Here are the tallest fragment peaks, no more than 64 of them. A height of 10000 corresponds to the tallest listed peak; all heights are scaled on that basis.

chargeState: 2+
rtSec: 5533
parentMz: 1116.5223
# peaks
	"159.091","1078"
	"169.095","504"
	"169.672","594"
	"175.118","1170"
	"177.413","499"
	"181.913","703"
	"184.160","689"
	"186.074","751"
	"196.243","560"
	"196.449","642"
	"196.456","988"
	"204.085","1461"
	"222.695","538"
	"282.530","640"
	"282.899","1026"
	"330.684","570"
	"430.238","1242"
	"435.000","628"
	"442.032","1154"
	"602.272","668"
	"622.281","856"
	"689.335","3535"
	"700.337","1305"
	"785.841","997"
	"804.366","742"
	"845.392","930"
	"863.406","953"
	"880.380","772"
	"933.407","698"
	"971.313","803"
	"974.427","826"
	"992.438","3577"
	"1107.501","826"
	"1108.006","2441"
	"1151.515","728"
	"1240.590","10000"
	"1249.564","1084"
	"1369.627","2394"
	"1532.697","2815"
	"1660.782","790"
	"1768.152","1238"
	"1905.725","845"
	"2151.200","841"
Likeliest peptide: SPWSNKYEPPIEDGAMPSAR
Confidence in the match: strong
Next best: nothing close
Mods: none
From protein: F-actin-capping protein subunit beta (CAPZB, A0A671TJJ0)
Protein positions: 81-100
Protein's organism: Sparus aurata
Peak labels:
  175.118 y1
  430.238 y4
  689.335 y7
  804.366 y8
  933.407 y9
  1240.590 y12
  1369.627 y13
  1532.697 y14
  1660.782 y15
  700.337 b6
  863.406 b7
  992.438 b8
  845.392 b7-H2O
  974.427 b8-H2O
  1107.501 precursor-H2O++
  1108.006 precursor-NH3++
  159.091 W immonium

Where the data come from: Sample from Sparus aurata. Experimental condition: material: skin mucus; treatment: hypoxia. Protease: trypsin. Spectra from Q Exactive.